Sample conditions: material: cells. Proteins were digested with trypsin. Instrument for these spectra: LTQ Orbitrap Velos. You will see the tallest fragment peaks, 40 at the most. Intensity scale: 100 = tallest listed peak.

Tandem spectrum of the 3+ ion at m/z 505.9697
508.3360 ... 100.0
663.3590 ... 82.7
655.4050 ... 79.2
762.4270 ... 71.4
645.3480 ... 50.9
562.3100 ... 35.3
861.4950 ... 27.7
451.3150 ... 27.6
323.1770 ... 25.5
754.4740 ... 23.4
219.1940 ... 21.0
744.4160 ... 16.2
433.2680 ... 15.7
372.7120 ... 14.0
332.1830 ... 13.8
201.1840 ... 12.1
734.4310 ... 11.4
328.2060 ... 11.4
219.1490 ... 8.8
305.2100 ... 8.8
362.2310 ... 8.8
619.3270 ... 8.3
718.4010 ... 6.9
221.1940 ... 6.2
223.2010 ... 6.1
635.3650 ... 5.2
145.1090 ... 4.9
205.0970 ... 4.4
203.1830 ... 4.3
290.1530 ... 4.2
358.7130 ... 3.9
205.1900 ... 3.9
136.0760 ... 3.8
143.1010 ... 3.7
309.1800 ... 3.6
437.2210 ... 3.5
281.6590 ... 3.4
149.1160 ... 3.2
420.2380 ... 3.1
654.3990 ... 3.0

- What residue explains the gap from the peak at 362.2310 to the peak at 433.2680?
  Observed difference: 71.0370. Matching residue: alanine (A). Residue mass: 71.0371.

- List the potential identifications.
  1) [+304.2054]-GAETVVFGK[+304.2054] (99%)

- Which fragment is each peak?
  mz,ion
451.3150,y1
508.3360,y2
655.4050,y3
328.2060,y3++
754.4740,y4
362.2310,b1
433.2680,b2
562.3100,b3
663.3590,b4
762.4270,b5
861.4950,b6
645.3480,b4-H2O
744.4160,b5-H2O
635.3650,a4
734.4310,a5
205.0970,internal-FG
305.2100,whole tag

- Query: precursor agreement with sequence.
  m/z (calc) = 505.9712; error = -3.0 ppm.

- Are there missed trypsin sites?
  There are none.